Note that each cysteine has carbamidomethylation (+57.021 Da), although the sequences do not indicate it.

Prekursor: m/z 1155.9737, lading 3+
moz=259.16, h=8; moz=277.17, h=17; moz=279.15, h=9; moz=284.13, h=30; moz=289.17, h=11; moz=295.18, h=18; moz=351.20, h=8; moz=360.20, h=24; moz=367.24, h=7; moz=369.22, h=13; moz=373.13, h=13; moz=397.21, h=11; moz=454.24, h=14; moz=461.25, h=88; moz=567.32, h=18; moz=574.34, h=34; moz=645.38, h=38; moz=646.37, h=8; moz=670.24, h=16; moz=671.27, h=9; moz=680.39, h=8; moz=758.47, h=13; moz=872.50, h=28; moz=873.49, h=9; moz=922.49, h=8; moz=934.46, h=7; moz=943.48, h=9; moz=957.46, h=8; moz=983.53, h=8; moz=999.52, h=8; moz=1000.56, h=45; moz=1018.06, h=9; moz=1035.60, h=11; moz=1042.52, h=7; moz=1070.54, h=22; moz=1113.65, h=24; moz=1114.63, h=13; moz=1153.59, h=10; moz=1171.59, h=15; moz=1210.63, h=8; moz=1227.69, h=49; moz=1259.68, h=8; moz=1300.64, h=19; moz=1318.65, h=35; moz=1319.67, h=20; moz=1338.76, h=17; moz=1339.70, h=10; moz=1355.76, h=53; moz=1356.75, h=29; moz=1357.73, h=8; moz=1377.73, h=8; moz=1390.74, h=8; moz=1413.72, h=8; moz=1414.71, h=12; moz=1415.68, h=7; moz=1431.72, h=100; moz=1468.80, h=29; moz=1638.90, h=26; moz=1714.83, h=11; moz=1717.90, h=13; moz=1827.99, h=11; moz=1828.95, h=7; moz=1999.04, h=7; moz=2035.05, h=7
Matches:
1) YLDLSHNNLTFLPADIGLLQNLQNLAITANR | 0.99
Modified residues: none
Elemental formula: C155H249N43O47
Theoretical neutral mass: 3464.8416 Da
Explained intensity: 63%
Taxon: Homo sapiens
Order taken from the database: Y1-N8, P13-D15, I16-L18, N30-R31
Fragment matches: 284.13 (internal PAD), 289.17 (y2), 360.20 (y3), 454.24 (internal PADIG), 461.25 (y4), 567.32 (internal PADIGL), 574.34 (y5), 645.38 (y6), 758.47 (y7), 872.50 (y8), 934.46 (b17-NH3++), 957.46 (b8), 983.53 (y9-NH3), 999.52 (b18++), 1000.56 (y9), 1018.06 (y19++), 1070.54 (b9), 1113.65 (y10), 1153.59 (b10-H2O), 1171.59 (b10), 1227.69 (y11), 1300.64 (b11-H2O), 1318.65 (b11), 1355.76 (y12), 1413.72 (b12-H2O), 1414.71 (b12-NH3), 1431.72 (b12), 1714.83 (b15)

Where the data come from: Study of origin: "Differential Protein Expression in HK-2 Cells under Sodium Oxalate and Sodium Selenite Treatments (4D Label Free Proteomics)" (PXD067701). Taxonomy: Homo sapiens. The sample: strain: HK-2; material: cells. Enzyme: trypsin. Instrument: Q Exactive (fragmentation by HCD).